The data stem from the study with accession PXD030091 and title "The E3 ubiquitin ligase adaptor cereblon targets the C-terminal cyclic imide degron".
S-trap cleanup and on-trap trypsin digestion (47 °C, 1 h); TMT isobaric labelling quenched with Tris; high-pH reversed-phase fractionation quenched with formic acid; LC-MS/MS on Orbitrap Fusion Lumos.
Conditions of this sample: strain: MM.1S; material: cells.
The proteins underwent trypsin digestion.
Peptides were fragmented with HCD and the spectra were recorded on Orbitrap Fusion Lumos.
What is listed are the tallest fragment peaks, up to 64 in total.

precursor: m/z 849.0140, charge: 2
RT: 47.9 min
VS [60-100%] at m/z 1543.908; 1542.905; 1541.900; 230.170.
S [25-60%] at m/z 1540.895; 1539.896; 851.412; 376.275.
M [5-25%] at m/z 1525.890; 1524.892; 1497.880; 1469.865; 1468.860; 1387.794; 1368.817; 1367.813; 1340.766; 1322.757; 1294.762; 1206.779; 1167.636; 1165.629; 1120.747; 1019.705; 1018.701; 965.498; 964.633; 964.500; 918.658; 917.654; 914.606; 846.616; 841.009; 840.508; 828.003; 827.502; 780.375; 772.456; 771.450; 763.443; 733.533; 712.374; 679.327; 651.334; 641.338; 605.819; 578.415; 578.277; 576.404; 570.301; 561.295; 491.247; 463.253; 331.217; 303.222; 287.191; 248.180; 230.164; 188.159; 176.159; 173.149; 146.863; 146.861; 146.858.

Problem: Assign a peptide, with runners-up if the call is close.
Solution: (tmt)-TC(cam)STTALK(tmt)K(tmt) - 0.99

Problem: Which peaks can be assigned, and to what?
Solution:
ion	m/z
tag ion	230.170
y1	376.275
b6	851.412
y2	733.533
b5	780.375
b4	679.327
a1	303.222
precursor-NH3++ isotope	841.009
b1	331.217
b2	491.247
y3	846.616
y7	1206.779
y4	917.654
y5	1018.701
a2	463.253
precursor-NH3++	840.508
b7	964.500
b3	578.277
a4	651.334